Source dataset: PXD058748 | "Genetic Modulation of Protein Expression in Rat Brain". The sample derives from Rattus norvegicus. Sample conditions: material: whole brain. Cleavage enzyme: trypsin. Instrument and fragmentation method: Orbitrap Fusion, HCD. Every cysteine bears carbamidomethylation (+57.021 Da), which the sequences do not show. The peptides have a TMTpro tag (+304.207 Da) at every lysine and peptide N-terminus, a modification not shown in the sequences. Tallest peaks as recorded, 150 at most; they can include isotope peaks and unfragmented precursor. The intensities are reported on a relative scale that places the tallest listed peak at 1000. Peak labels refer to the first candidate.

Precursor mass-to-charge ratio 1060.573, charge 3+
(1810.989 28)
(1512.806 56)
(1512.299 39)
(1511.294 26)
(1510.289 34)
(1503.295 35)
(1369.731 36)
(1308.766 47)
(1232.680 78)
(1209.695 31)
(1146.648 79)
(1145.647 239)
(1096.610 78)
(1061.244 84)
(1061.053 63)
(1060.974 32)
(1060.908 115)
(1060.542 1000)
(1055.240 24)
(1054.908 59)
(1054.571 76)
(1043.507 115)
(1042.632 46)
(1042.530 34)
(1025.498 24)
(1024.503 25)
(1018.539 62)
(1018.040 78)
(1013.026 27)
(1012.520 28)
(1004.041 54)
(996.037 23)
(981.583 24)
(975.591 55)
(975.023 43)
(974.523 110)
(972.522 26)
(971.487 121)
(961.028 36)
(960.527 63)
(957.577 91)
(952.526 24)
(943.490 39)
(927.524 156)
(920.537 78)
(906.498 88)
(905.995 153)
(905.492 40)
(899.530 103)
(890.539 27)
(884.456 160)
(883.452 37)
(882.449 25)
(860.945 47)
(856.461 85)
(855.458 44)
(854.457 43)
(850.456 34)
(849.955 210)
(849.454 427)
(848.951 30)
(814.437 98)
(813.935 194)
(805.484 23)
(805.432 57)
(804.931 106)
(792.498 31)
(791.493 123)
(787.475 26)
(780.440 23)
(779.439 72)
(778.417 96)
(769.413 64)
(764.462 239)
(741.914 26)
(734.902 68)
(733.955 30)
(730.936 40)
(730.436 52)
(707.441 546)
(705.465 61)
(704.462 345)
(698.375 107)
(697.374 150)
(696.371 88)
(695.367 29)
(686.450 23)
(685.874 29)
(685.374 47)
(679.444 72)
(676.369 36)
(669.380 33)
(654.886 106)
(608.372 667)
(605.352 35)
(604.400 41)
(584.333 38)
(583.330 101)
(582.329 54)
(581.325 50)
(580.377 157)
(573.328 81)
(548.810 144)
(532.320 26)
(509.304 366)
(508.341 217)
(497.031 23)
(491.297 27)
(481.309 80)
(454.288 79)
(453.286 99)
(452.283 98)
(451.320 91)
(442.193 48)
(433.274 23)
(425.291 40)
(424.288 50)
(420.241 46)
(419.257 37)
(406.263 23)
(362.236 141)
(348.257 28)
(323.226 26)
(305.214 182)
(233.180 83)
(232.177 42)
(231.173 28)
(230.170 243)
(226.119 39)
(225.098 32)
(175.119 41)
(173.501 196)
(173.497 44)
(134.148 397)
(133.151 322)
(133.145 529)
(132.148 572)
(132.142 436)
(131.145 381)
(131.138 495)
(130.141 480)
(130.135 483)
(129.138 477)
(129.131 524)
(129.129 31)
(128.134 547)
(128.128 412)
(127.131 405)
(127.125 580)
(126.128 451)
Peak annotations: y_1 +K = 451.320 | y_2 +G = 508.341 | y_4 +PV = 704.462 | y_5 +S = 791.493 | y_6 +E = 920.537 | y_8 +PQ = 1145.647 | y_8++ = 573.328 | y_9 +S = 1232.680 | y_10 +H = 1369.731 | y_10++ = 685.374 | y_11++ +L = 741.914 | y_14++ +SAA = 856.461 | b_1 +D = 420.241 | b_3 +KE = 981.583 | b_3++ = 491.297 | b_4 +D = 1096.610 | b_4++ = 548.810 | b_5 +L = 1209.695 | b_5++ = 605.352 | b_6 +V = 1308.766 | b_6++ = 654.886 | b_7++ +C = 734.902 | b_8++ +S = 778.417 | b_9++ +A = 813.935 | b_10++ +A = 849.454 | b_11 +L = 1810.989 | b_11++ = 905.995 | b_12++ +H = 974.523 | b_13++ +S = 1018.040 | y_4-H2O = 686.450 | y_10-H2O++ = 676.369 | b_8-H2O++ = 769.413 | b_9-H2O++ = 804.931 | p-H2O+++ = 1054.571 | SPQE internal = 442.193 | intact tag = 305.214 | reporter ion = 126.128 | reporter ion = 127.125 | reporter ion = 127.131 | reporter ion = 128.128 | reporter ion = 128.134 | reporter ion = 129.129 | reporter ion = 129.131 | reporter ion = 129.138 | reporter ion = 130.135 | reporter ion = 130.141 | reporter ion = 131.138 | reporter ion = 131.145 | reporter ion = 132.142 | reporter ion = 132.148 | reporter ion = 133.145 | reporter ion = 133.151 | reporter ion = 134.148 | y_10++ iso1 = 685.874 | y_4 iso1 = 705.465 | y_5 iso1 = 792.498 | b_9-H2O++ iso1 = 805.432 | b_9++ iso1 = 814.437 | b_10++ iso1 = 849.955 | b_10++ iso2 = 850.456 | b_11++ iso1 = 906.498 | b_12++ iso1 = 975.023 | b_13++ iso1 = 1018.539 | p-H2O+++ iso1 = 1054.908 | p-H2O+++ iso2 = 1055.240 | y_8 iso1 = 1146.648
ID: DKEDLVCSAALHSPQESPVGK, probability 99%
Monoisotopic mass: 3178.7114 Da | Intensity explained: 62% | Residues the ladder does not order: K2-E3, P14-Q15, P18-V19